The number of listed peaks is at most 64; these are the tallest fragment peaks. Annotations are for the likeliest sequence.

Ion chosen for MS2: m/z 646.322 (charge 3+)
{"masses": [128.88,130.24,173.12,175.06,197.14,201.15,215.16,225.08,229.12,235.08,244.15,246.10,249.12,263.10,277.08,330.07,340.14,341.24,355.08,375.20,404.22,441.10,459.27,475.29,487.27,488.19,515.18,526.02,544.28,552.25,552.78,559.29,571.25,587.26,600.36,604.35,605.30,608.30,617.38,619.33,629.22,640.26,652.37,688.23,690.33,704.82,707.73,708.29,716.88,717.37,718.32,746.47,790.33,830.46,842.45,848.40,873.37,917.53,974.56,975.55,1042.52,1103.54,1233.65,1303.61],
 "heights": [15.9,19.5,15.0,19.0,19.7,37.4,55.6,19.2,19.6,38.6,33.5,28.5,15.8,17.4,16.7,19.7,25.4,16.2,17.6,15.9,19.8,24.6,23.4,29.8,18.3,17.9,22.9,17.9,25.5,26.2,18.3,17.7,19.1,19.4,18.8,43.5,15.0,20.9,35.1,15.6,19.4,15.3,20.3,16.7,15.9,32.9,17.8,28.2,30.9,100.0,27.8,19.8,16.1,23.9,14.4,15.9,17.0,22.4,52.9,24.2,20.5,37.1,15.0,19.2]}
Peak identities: y1 at 175.06 | y3 at 404.22 | y4 at 475.29 | y5 at 604.35 | y6 at 717.37 | y7 at 830.46 | y8 at 917.53 | y8^2 at 459.27 | y9 at 974.56 | y10 at 1103.54 | y10^2 at 552.25 | y12 at 1303.61 | y12^2 at 652.37 | y13^2 at 716.88 | y14^2 at 790.33 | y15^2 at 848.40 | y5-17 at 587.26 | b2-18 at 225.08 | b3-18 at 340.14 | a2 at 215.16 | a3 at 330.07 | parent-18^3 at 640.26 | y5 13C at 605.30 | y6 13C at 718.32 | y9 13C at 975.55
Best candidate: ELDFEAEEGSILEATKR [0.99]
Modifications: none
Theoretical neutral mass: 1935.9426 Da
Cleavages seen: 13 of 16
Protein's organism: Trichodesmium erythraeum
Precursor neutral mass: 1935.944 Da
Residues the ladder does not order: E1-L2, A6-E7, T15-K16

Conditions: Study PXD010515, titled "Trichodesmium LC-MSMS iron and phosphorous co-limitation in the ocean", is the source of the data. The biological source of the sample is Trichodesmium erythraeum IMS101. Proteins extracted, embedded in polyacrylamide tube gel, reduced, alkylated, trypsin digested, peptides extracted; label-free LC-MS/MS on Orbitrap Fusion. Recorded for this sample: strain: IMS101. Digest: trypsin. Run on Orbitrap Fusion. Fragment masses are of low resolution, good to about 0.5 m/z.